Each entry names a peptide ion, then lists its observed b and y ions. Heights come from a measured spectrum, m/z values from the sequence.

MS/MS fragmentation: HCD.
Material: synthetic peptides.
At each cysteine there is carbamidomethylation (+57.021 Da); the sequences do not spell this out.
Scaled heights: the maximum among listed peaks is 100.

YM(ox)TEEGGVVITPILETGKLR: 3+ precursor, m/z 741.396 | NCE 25
mz[175.119]=5 y1
mz[288.203]=5 y2
mz[311.106]=48 b2
mz[408.751]=4 y7++
mz[412.154]=9 b3
mz[465.293]=4 y8++
mz[473.319]=5 y4
mz[513.819]=52 y9++
mz[541.196]=8 b4
mz[564.343]=21 y10++
mz[574.367]=8 y5
mz[620.885]=10 y11++
mz[670.239]=4 b5
mz[670.419]=16 y12++
mz[703.410]=12 y6
mz[719.953]=4 y13++
mz[748.464]=6 y14++
mz[776.975]=28 y15++
mz[784.282]=4 b7
mz[816.494]=16 y7
mz[841.496]=28 y16++
mz[883.350]=12 b8
mz[906.017]=14 y17++
mz[929.578]=6 y8
mz[956.541]=100 y18++
mz[982.419]=19 b9
mz[1026.631]=85 y9
mz[1095.503]=3 b10
mz[1127.678]=30 y10
mz[1196.550]=4 b11
mz[1240.762]=15 y11
mz[1339.831]=10 y12

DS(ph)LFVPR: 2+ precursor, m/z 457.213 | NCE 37
mz[175.119]=20 y1
mz[272.172]=48 y2
mz[283.033]=2 b2
mz[371.240]=38 y3
mz[518.309]=100 y4
mz[631.393]=6 y5

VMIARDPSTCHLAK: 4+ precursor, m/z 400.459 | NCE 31
mz[147.113]=24 y1
mz[218.150]=24 y2
mz[231.116]=13 b2
mz[234.650]=3 y4++
mz[314.665]=5 y5++
mz[331.234]=16 y3
mz[343.686]=2 b6++
mz[365.189]=6 y6++
mz[408.705]=2 y7++
mz[419.212]=6 y11+++
mz[456.907]=11 y12+++
mz[457.232]=31 y8++
mz[468.293]=17 y4
mz[500.587]=1 y13+++
mz[592.796]=5 y10++
mz[628.324]=100 y5
mz[684.856]=34 y12++
mz[729.371]=18 y6
mz[816.403]=12 y7
mz[913.456]=8 y8
mz[1028.483]=2 y9

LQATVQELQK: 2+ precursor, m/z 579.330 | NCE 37
mz[147.113]=19 y1
mz[242.150]=100 b2
mz[275.171]=24 y2
mz[313.187]=16 b3
mz[388.255]=29 y3
mz[517.298]=26 y4
mz[645.357]=40 y5
mz[744.425]=28 y6
mz[770.404]=5 b7
mz[845.473]=36 y7
mz[916.510]=88 y8

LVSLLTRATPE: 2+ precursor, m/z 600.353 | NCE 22
mz[213.160]=23 b2
mz[245.113]=100 y2
mz[300.192]=5 b3
mz[346.161]=4 y3
mz[413.276]=3 b4
mz[478.300]=4 b9++
mz[494.277]=2 y9++
mz[526.360]=2 b5
mz[573.299]=2 y5
mz[674.347]=6 y6
mz[787.431]=5 y7
mz[854.546]=2 b8
mz[900.515]=2 y8
mz[955.594]=29 b9
mz[987.547]=16 y9